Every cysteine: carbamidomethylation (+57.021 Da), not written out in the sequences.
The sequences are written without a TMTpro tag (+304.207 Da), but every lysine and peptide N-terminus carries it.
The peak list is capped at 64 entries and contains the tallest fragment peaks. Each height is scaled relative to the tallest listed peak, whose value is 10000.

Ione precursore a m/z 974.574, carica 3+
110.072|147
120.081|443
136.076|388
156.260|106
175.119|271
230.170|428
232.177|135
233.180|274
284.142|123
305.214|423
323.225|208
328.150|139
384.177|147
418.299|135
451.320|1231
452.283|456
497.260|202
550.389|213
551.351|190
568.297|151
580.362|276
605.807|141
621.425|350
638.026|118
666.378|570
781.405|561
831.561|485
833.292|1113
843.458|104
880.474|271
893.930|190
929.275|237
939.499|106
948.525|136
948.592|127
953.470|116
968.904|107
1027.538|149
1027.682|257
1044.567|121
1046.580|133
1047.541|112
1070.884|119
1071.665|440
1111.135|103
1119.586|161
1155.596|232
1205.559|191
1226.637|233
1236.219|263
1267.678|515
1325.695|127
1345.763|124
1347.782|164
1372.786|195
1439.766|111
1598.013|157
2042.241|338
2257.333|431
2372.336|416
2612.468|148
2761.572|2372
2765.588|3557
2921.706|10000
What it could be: {"FVDDVFQAVLSVNRPVPIAVK": 0.99}
Calculated mass: 2920.7035 Da; Share of listed intensity explained: 54%; Bond coverage: 14 of 20; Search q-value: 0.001; Neutral mass: 2920.700 Da
Assignments: immonium F 120.081; tag ion 305.214; y1+ 451.320; b1+ 452.283; y2+ 550.389; b2+ 551.351; y3+ 621.425; b3+ 666.378; b4+ 781.405; y5+ 831.561; b5+ 880.474; b14-NH3++ 939.499; p-NH3+++ 968.904; b6+ 1027.538; y7+ 1027.682; b7+ 1155.596; b8+ 1226.637; b9+ 1325.695; y16+ 2042.241; b19+ 2372.336; p+ 2921.706

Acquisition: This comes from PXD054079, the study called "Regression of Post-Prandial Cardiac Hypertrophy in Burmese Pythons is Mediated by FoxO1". organism=Python bivittatus. Sample details: material: heart ventricle tissue; mixed: pooled feeding timepoints (TMT multiplex). Enzyme: trypsin. Measurements were performed with Q Exactive HF-X as the instrument. Peaks come from MaxQuant's processed lists, in which most multiply charged fragments are given as 1+.